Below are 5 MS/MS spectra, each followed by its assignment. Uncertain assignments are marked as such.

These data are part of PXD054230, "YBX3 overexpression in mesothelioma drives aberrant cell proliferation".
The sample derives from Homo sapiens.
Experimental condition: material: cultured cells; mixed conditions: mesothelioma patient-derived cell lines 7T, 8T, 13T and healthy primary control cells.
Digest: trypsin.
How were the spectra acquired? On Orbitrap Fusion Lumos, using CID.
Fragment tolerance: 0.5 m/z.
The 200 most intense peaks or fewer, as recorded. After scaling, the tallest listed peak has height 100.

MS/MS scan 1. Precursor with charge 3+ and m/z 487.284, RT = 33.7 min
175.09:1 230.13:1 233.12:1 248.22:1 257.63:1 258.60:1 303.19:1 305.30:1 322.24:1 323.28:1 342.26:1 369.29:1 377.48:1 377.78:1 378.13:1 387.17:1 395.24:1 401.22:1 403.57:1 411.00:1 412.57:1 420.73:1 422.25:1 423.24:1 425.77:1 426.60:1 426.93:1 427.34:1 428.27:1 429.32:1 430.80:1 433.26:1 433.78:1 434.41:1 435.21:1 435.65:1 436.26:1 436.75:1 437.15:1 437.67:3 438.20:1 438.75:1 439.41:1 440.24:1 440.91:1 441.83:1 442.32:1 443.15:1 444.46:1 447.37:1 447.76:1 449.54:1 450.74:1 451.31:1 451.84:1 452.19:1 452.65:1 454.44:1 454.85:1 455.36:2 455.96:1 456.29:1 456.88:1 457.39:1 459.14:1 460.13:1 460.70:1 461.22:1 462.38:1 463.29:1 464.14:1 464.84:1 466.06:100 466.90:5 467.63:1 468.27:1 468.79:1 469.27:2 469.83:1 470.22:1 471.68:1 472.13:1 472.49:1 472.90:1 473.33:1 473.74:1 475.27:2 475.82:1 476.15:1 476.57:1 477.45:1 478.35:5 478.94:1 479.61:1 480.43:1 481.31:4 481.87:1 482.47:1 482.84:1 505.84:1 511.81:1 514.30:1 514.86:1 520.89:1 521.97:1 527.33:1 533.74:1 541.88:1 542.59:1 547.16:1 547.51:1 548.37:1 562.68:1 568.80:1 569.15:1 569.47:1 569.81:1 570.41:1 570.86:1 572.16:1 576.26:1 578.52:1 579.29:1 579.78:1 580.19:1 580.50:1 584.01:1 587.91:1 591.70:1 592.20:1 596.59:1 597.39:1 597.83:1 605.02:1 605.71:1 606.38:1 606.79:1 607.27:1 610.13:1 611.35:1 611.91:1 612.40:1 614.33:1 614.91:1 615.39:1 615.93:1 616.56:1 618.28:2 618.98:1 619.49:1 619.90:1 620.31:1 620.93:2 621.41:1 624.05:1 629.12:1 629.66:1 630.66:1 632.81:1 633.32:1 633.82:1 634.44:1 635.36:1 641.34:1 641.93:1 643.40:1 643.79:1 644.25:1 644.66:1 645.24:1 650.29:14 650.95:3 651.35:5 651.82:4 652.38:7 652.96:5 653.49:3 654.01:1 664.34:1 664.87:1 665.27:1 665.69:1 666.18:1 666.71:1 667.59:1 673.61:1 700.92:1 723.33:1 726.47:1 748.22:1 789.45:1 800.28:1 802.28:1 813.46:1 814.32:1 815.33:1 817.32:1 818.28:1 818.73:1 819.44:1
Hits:
- [TMTpro]-AQAAVQAGRQR (prob. 60%)
Observed mass: 1458.830 Da
Peak labels: 481.31 [parent-H2O 3+]

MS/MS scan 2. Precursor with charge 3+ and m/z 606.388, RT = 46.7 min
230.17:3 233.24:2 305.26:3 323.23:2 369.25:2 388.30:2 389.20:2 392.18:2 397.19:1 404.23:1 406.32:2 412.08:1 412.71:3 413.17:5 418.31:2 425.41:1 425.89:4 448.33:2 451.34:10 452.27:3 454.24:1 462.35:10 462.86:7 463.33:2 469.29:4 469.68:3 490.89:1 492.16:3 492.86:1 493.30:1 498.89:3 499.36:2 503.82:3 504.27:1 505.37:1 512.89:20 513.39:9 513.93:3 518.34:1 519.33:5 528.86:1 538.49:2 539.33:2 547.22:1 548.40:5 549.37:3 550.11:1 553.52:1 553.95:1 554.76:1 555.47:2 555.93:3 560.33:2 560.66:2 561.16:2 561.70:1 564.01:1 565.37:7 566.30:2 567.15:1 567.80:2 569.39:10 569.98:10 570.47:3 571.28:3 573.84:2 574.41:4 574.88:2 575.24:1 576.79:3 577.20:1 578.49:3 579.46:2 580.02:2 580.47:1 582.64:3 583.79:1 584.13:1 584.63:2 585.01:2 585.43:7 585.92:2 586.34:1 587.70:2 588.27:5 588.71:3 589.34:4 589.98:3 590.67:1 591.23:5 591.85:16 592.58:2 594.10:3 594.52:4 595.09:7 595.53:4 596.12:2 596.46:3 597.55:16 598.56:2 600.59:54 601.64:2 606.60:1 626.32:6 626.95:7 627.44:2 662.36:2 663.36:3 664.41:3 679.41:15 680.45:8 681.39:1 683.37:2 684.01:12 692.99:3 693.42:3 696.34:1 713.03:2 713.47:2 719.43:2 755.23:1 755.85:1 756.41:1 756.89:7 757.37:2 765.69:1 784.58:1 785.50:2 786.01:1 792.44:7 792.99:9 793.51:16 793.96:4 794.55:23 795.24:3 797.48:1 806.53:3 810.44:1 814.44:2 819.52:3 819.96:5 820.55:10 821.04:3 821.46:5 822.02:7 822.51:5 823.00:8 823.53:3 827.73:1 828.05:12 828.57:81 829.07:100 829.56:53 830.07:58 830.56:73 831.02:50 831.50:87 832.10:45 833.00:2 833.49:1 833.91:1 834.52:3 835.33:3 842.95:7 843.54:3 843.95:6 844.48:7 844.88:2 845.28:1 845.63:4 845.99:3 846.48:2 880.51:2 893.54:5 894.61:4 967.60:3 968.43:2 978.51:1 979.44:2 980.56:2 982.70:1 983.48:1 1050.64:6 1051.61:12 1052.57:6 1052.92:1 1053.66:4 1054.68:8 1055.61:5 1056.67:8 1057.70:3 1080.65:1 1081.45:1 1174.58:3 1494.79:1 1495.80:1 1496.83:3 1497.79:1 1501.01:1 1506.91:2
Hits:
- [TMTpro]-SK[TMTpro]VTINNK[TMTpro] picked at isotope +1 (prob. 80%)
Observed mass: 1816.142 Da (M+1 peak)
Peak labels: 451.34 [y1] | 565.37 [y2] | 679.41 [y3] | 792.44 [y4] | 893.54 [y5] | 462.35 [b3 2+] | 512.89 [b4 2+] | 569.39 [b5 2+] | 452.27 [y1 iso1] | 566.30 [y2 iso1] | 680.45 [y3 iso1]

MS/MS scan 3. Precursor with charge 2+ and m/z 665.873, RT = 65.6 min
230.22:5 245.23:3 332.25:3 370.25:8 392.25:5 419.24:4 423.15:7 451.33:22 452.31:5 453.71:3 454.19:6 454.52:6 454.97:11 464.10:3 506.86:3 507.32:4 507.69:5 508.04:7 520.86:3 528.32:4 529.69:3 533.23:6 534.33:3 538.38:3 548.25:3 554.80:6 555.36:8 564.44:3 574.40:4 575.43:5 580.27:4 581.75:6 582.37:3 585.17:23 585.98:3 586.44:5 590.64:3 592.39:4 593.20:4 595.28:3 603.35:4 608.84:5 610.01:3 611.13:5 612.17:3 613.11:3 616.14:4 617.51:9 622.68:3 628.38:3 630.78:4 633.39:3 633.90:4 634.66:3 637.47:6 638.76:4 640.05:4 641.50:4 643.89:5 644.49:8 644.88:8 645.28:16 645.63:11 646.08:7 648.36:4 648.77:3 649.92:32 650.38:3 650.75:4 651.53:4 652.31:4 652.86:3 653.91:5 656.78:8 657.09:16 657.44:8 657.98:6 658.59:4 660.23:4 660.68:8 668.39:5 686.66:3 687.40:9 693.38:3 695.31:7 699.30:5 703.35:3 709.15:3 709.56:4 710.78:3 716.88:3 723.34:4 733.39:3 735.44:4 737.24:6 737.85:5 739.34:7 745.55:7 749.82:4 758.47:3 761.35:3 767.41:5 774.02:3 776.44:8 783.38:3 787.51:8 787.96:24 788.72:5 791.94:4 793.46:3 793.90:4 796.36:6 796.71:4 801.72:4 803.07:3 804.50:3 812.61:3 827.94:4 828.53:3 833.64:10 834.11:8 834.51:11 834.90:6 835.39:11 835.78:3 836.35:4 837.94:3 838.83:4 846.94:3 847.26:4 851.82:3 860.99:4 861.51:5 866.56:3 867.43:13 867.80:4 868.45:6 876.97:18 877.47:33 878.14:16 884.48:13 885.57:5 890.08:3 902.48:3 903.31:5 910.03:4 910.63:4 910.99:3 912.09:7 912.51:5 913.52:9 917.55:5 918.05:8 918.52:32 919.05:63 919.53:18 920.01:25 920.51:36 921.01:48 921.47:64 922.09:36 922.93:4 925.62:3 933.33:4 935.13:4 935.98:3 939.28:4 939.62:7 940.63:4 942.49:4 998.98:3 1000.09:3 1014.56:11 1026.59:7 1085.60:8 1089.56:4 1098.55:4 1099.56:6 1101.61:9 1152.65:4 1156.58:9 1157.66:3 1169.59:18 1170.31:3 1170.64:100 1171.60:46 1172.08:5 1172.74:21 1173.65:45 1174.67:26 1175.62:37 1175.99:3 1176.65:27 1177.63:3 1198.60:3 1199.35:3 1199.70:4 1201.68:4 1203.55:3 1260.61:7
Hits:
- [TMTpro]-SYLAQFAAR (prob. 90%)
Mods: a TMTpro tag on the N-terminus
Bond coverage: 8 of 8
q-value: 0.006
Observed mass: 1329.731 Da
Order not shown by the fragments: none
Peak labels: 776.44 [y7] | 392.25 [b1] | 555.36 [b2] | 668.39 [b3] | 739.34 [b4] | 867.43 [b5] | 1014.56 [b6] | 1085.60 [b7] | 1156.58 [b8] | 650.38 [b3-H2O] | 657.09 [parent-H2O 2+] | 1157.66 [b8 iso1]

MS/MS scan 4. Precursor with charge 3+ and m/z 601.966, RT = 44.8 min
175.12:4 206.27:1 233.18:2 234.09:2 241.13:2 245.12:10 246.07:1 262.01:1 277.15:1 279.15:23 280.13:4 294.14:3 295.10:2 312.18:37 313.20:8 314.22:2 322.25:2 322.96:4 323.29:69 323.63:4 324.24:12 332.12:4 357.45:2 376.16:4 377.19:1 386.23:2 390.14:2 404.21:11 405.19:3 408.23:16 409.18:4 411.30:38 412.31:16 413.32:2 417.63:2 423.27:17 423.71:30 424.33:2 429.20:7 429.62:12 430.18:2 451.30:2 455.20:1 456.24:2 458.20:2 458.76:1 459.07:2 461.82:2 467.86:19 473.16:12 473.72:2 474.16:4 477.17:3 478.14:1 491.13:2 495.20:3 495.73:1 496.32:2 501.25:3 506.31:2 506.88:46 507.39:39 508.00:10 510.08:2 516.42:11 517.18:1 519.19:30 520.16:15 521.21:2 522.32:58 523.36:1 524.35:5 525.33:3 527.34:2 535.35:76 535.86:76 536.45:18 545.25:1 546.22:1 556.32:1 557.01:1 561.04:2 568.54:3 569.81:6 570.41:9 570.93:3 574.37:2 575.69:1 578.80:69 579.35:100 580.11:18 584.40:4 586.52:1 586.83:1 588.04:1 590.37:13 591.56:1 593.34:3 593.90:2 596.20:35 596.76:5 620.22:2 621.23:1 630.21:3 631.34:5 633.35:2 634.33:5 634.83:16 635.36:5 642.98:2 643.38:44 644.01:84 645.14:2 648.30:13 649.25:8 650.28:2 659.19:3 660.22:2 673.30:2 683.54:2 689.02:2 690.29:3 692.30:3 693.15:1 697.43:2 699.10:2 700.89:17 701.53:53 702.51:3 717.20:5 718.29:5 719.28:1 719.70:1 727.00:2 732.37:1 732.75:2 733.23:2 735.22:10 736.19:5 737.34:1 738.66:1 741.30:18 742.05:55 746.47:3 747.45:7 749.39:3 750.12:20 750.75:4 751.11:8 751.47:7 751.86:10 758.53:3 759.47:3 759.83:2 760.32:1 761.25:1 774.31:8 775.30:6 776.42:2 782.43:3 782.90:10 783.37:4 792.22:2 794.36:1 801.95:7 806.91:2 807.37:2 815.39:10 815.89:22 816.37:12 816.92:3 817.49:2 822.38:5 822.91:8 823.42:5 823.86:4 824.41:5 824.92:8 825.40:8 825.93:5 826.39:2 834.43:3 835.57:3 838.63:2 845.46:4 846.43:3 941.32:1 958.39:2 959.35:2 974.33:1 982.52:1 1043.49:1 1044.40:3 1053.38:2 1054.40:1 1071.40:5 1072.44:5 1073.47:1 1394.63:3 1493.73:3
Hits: unknown
Observed mass: 1802.876 Da

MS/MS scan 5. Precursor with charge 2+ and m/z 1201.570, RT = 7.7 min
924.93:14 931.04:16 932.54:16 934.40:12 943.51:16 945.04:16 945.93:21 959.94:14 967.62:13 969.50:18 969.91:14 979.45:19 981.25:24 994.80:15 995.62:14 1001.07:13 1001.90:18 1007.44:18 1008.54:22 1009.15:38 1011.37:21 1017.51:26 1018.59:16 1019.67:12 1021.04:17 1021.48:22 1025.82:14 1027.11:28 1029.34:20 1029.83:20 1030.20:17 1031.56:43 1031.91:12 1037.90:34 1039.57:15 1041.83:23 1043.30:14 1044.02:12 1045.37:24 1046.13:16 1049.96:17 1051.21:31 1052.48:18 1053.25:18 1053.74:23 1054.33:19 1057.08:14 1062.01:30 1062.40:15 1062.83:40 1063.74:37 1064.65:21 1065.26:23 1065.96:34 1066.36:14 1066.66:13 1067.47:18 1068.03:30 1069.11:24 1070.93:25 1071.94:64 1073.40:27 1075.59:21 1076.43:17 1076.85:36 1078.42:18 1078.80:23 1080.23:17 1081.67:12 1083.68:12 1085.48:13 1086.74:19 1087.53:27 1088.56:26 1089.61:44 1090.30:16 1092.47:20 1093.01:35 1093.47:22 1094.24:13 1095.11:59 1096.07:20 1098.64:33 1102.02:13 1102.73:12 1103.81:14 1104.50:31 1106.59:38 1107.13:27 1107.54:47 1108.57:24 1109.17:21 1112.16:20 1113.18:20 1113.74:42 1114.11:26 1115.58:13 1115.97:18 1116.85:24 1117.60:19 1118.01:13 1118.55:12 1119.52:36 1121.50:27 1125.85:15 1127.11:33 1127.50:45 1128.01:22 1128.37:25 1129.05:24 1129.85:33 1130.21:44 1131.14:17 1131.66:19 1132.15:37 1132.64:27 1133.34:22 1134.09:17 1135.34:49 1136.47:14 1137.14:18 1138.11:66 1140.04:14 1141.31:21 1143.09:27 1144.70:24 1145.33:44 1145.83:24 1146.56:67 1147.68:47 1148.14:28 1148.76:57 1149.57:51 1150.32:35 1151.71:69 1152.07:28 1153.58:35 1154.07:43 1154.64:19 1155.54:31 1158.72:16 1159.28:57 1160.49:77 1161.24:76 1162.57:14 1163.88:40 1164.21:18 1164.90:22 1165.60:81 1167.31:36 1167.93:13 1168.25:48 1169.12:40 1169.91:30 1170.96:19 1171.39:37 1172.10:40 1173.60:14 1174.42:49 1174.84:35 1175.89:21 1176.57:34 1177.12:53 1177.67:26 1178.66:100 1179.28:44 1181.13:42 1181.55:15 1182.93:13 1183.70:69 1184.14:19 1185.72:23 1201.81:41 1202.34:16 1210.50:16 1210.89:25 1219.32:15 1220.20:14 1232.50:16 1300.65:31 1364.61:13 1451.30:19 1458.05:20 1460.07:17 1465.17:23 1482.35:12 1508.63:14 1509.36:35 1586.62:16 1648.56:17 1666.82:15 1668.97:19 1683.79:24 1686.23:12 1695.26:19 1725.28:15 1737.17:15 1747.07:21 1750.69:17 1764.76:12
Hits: unidentified
Observed mass: 2401.125 Da